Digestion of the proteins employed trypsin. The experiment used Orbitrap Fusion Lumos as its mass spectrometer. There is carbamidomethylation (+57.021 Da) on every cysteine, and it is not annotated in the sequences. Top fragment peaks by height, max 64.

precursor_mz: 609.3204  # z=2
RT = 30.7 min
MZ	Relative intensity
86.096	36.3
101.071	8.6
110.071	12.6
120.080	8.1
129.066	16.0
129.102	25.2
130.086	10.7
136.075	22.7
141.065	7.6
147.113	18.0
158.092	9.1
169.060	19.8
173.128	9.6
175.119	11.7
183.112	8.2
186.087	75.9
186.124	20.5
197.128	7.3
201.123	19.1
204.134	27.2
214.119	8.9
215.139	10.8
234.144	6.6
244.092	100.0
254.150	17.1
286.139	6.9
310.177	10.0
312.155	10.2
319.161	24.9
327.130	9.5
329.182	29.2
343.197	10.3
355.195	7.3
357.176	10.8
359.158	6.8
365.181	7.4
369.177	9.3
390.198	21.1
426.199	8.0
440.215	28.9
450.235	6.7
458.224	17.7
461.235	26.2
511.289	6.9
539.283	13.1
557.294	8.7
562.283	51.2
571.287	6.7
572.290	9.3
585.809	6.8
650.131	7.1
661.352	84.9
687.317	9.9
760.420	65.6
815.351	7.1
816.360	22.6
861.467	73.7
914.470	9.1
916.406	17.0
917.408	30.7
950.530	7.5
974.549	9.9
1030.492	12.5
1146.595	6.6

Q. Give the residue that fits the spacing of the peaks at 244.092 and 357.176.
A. Gap of 113.084 observed, consistent with residue mass 113.084 for leucine or isoleucine (L/I).

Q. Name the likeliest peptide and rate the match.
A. AGDLTVVTAADGK (prob. 99%)

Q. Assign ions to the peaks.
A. 244.092 -> b3, 661.352 -> y7, 861.467 -> y9, 760.420 -> y8, 562.283 -> y6, 86.096 -> imm L/I, 329.182 -> a4, 440.215 -> b5-H2O, 204.134 -> y2, 461.235 -> y5, 129.102 -> y1-H2O, 319.161 -> y3, 390.198 -> y4, 186.124 -> y2-H2O, 201.123 -> int TV, 147.113 -> y1, 458.224 -> b5, 129.066 -> b2, 539.283 -> b6-H2O, 215.139 -> int LT, 357.176 -> b4, 130.086 -> y1-NH3, 343.197 -> int VTAA, 974.549 -> y10, 173.128 -> int TV-CO, 557.294 -> b6, 101.071 -> a2, 183.112 -> int TV-H2O, 197.128 -> int LT-H2O, 286.139 -> int GDL, 359.158 -> int TAAD, 1146.595 -> y12

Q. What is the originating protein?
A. Beta-galactosidase (CTM59_04480, A0A1P8JML9), residues 72 to 84; it is shared, with other genes numbering 11.

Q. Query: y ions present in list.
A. y1, y2, y3, y4, y5, y6, y7, y8, y9, y10 and y12.

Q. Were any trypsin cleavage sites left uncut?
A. No missed sites.

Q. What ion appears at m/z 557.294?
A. m/z 557.294 is labelled b6, which refers to the first 6 residues (AGDLTV), charge 1+.